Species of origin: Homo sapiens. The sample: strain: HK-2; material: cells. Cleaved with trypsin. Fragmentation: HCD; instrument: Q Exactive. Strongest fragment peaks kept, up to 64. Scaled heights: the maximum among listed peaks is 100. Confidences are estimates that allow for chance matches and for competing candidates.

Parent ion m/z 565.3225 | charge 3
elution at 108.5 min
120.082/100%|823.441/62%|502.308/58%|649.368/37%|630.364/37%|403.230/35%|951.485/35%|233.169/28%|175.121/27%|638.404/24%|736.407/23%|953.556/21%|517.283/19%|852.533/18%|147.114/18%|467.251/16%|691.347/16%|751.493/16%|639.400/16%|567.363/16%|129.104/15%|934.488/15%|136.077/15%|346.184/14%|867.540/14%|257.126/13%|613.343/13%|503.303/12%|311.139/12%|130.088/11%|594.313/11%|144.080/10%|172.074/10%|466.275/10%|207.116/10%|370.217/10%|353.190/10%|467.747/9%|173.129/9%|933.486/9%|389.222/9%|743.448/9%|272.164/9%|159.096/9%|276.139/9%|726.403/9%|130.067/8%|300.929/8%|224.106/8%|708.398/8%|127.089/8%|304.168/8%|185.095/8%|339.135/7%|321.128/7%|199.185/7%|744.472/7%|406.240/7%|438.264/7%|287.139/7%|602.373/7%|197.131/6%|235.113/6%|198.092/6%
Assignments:
ion	m/z
y1 +R	175.12
y2 +E	304.17
y3 +V	403.23
y4 +V	502.31
y5 +F	649.37
y6 +S	736.41
y7 +S	823.44
y8 +Q	951.49
b3 +LFQ	389.22
b4 +Q	517.28
b5 +L	630.36
b6 +I	743.45
y2-NH3	287.14
y8-H2O	933.49
y8-NH3	934.49
y8-H2O++	467.25
y8-NH3++	467.75
y12-H2O++	708.40
b5-NH3	613.34
a2	233.17
a5	602.37
internal-QQ	257.13
internal-FQ	276.14
Imm-F	120.08
ID: LFQQLIQSSFVVER
Probability correct: 0.99
Alternatives: n/a
Molecular formula: C78H124N20O22; Matched intensity: 57%; Bonds covered: 11 of 13; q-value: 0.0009; Protein match: Signal transducer and activator of transcription 1-alpha/beta (STAT1, P42224); Precursor neutral mass: 1692.946 Da